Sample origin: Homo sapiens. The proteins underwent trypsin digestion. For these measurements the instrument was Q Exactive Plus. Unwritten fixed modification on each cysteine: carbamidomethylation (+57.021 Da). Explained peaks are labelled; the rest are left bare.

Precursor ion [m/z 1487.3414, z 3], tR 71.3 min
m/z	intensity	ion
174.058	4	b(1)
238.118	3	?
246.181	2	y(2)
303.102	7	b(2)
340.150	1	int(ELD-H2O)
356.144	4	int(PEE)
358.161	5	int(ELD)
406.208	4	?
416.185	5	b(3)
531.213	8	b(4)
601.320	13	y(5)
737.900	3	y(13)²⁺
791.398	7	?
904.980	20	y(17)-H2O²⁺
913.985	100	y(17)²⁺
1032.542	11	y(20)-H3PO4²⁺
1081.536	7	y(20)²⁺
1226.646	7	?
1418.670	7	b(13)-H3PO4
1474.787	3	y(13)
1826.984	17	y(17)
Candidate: [Acetyl]-MELDLSPPHLSSS[Phospho]PEDLCPAPGT[Phospho]PPGTPRPPDTPLPEEVK
Chance of being right: 0.35
Not ruled out: [Acetyl]-MELDLS[Phospho]PPHLSSSPEDLCPAPGT[Phospho]PPGTPRPPDTPLPEEVK, 0.30; [Acetyl]-MELDLSPPHLS[Phospho]SSPEDLCPAPGT[Phospho]PPGTPRPPDTPLPEEVK, 0.10; [Acetyl]-MELDLSPPHLSS[Phospho]SPEDLCPAPGT[Phospho]PPGTPRPPDTPLPEEVK, 0.05
Localization is not certain.
Precursor neutral mass: 4459.002 Da